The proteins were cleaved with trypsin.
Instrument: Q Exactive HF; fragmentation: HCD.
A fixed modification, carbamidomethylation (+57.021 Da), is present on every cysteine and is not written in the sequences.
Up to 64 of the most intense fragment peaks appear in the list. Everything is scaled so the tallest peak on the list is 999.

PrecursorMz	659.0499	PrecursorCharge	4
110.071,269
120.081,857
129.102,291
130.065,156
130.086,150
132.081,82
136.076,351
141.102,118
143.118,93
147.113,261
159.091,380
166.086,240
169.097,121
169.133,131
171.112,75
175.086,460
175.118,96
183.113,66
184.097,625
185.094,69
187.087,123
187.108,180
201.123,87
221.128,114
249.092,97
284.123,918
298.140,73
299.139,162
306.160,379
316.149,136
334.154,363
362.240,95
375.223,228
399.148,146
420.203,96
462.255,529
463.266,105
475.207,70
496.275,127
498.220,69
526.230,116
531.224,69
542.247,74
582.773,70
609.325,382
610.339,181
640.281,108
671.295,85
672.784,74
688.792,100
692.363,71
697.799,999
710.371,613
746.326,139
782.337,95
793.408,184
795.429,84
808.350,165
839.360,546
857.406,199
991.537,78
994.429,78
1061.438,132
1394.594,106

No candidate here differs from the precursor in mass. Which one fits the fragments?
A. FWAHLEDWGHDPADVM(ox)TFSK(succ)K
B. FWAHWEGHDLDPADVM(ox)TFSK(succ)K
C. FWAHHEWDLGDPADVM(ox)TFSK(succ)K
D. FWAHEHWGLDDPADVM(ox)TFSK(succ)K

Selected: D, FWAHEHWGLDDPADVM(ox)TFSK(succ)K.

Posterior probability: 99%
Fragment assignments: b11++ 697.799; internal DPA 284.123; imm(F) 120.081; y5 710.371; b14++ 839.360; y3 462.255; y4 609.325; imm(W) 159.091; a2 306.160; b2 334.154; y1-H2O 129.102; imm(H) 110.071; y1 147.113; y2 375.223; y6 857.406; y6-CH4SO 793.408; b6 808.350; y1-NH3 130.086; internal DDPA 399.148; b12++ 746.326; internal SK(succ) 316.149; internal PA 169.097; internal PA-CO 141.102; b8++ 526.230; b10++ 640.281; b11 1394.594; b11-H2O++ 688.792; internal M(ox)T 249.092; y6-H2O++ 420.203; internal GL-CO 143.118; b5 671.295; b7 994.429; internal GL 171.112; b4 542.247; internal SK(succ)-H2O 298.140; y5-H2O 692.363; b9++ 582.773; internal AHEH 475.207